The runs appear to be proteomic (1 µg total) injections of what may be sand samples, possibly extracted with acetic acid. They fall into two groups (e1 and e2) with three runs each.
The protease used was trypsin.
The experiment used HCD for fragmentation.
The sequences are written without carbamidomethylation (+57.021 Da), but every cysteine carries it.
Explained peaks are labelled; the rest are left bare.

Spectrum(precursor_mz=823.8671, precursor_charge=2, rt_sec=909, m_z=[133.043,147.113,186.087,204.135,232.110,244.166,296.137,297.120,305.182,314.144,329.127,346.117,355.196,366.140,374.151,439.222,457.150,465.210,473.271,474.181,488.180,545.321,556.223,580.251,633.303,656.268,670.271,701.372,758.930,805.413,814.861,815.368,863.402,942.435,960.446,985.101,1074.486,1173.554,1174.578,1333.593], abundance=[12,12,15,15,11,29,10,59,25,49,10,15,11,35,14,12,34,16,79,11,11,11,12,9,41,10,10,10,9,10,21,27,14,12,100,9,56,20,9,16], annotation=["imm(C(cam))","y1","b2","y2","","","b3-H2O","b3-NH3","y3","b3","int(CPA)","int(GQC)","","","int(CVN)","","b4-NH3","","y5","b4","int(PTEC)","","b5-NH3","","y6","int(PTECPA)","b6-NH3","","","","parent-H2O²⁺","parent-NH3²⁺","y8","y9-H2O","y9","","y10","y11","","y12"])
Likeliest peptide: QGQCVNPTECPATGK
Probability: 99%
Close rivals: nothing close
Molecular formula: C65H107N21O25S2; Precursor mass error: +0.5 ppm; Cleavages seen: 11 of 14; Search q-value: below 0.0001; Precursor neutral mass: 1645.720 Da